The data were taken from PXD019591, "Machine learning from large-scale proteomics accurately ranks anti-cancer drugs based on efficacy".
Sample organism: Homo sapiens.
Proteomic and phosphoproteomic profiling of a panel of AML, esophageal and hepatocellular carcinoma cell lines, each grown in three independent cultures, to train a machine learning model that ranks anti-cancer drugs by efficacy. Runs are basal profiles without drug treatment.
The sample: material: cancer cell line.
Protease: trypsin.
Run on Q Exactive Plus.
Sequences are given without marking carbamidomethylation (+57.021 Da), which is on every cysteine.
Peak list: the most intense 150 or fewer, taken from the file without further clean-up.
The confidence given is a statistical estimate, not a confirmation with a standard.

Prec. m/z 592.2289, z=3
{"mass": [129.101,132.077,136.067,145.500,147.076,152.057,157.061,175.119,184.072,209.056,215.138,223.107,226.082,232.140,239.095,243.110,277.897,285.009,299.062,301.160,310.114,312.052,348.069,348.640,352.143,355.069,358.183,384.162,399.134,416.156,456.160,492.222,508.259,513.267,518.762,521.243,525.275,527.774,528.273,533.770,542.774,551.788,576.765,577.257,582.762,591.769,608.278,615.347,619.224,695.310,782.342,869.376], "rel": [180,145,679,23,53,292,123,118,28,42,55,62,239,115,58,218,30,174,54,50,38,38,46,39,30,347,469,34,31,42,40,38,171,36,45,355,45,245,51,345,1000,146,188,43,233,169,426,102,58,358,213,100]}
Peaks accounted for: 175.119 (y1) | 232.140 (y2) | 399.134 (y3) | 456.160 (y4) | 619.224 (y5) | 310.114 (y5(2+)) | 243.110 (b2) | 301.160 (y3-H3PO4) | 358.183 (y4-H3PO4) | 521.243 (y5-H3PO4) | 608.278 (y6-H3PO4) | 695.310 (y7-H3PO4) | 782.342 (y8-H3PO4) | 869.376 (y9-H3PO4) | 226.082 (b2-NH3)
Hits:
1. NQGGYGGSSSSSSYGS[+79.9663]GR, probability 0.99
Elemental formula: C66H100N23O33P
Share of listed intensity explained: 34%
Bond coverage: 6 of 17
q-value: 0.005